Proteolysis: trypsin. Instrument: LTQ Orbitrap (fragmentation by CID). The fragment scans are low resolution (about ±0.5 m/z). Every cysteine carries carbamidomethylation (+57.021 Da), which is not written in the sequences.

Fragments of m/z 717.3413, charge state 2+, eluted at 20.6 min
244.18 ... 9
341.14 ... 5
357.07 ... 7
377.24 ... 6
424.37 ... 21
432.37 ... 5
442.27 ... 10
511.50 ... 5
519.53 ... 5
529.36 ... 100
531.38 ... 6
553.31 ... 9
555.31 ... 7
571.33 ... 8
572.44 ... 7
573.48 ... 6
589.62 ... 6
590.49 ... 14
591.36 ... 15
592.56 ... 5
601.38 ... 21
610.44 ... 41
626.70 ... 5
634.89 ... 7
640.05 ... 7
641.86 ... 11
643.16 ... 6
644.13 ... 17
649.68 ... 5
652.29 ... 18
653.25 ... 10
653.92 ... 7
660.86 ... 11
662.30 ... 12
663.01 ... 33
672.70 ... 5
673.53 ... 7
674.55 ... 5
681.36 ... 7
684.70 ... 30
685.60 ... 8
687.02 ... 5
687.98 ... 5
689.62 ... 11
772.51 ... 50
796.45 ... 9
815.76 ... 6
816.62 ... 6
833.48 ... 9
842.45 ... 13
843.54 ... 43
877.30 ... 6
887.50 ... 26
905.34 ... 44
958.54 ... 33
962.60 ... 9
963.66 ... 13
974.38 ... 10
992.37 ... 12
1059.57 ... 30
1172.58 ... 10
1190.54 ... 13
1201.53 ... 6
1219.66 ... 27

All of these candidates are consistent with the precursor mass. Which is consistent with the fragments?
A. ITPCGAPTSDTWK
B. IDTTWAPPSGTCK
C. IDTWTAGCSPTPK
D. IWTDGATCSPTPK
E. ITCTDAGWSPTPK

Choice E (ITCTDAGWSPTPK). Matched b and y ions by option: 6 for A, 3 for B, 9 for C, 10 for D and 15 for E.

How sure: 0.99
Assignments:
m/z 244.18: y2
m/z 357.07: b3-H2O
m/z 424.37: y4-H2O
m/z 442.27: y4
m/z 529.36: y5
m/z 591.36: b5
m/z 601.38: y11-H2O 2+
m/z 610.44: y11 2+
m/z 660.86: y12 2+
m/z 662.30: b6
m/z 772.51: y7
m/z 843.54: y8
m/z 887.50: b8-H2O
m/z 905.34: b8
m/z 958.54: y9
m/z 974.38: b9-H2O
m/z 992.37: b9
m/z 1059.57: y10
m/z 1172.58: b11-H2O
m/z 1190.54: b11
m/z 1201.53: y11-H2O
m/z 1219.66: y11